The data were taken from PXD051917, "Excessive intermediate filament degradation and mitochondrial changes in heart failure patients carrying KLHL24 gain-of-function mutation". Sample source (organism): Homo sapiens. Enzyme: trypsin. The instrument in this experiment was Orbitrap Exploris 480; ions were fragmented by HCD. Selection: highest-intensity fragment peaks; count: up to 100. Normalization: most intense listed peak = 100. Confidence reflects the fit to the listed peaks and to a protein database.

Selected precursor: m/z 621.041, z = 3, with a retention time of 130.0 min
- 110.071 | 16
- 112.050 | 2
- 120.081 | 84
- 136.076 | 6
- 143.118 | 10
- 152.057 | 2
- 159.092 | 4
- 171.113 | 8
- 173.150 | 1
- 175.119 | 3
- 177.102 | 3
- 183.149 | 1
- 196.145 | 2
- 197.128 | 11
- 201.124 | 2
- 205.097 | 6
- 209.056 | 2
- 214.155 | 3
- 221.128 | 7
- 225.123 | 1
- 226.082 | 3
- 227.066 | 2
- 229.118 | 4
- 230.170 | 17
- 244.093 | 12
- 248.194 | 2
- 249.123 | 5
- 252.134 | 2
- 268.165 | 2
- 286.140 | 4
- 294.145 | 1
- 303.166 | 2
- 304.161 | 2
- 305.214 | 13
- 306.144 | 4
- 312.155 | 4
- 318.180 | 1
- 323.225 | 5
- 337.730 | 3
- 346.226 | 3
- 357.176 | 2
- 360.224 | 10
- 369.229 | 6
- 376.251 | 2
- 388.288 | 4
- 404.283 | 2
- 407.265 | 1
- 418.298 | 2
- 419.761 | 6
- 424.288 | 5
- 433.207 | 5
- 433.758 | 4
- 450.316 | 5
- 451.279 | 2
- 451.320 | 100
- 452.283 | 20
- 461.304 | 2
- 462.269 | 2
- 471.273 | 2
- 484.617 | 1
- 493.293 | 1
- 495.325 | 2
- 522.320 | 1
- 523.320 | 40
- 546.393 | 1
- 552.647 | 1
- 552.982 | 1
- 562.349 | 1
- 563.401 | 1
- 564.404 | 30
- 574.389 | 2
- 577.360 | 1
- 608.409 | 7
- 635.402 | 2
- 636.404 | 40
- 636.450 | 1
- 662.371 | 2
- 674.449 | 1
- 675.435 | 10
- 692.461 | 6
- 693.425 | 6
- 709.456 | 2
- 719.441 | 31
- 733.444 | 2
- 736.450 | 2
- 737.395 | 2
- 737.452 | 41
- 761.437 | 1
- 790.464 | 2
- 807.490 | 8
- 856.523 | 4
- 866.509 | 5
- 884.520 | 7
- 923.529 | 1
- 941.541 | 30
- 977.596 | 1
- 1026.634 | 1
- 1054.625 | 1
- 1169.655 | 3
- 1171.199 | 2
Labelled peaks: {"120.081": "Imm-F", "143.118": "GL-CO internal", "171.113": "GL internal", "177.102": "FG-CO internal", "201.124": "LD-CO internal", "205.097": "FG internal", "221.128": "TF-CO internal", "229.118": "LD internal", "244.093": "DQ internal", "249.123": "TF internal", "286.140": "GLD internal", "305.214": "tag ion", "306.144": "TFG internal", "318.180": "FGL internal", "357.176": "LDQ internal", "424.288": "a1", "433.207": "FGLD internal", "451.320": "y1", "452.283": "b1", "495.325": "a2", "523.320": "b2", "546.393": "y2-H2O", "564.404": "y2", "608.409": "a3", "636.404": "b3", "674.449": "y3-H2O", "675.435": "y3-NH3", "692.461": "y3", "709.456": "a4", "719.441": "b4-H2O", "737.452": "b4", "790.464": "y4-NH3", "807.490": "y4", "856.523": "a5", "866.509": "b5-H2O", "884.520": "b5", "923.529": "b6-H2O", "941.541": "b6", "977.596": "y6", "1026.634": "a7", "1054.625": "b7", "1169.655": "b8"}
Call: [TMTpro]-FALTFGLDQIK[TMTpro]
Reliability: uncertain, 50%
Could also be: [TMTpro]-FALTFGLDQLK[TMTpro], uncertain, 50%
Mass alone cannot separate the I and L versions.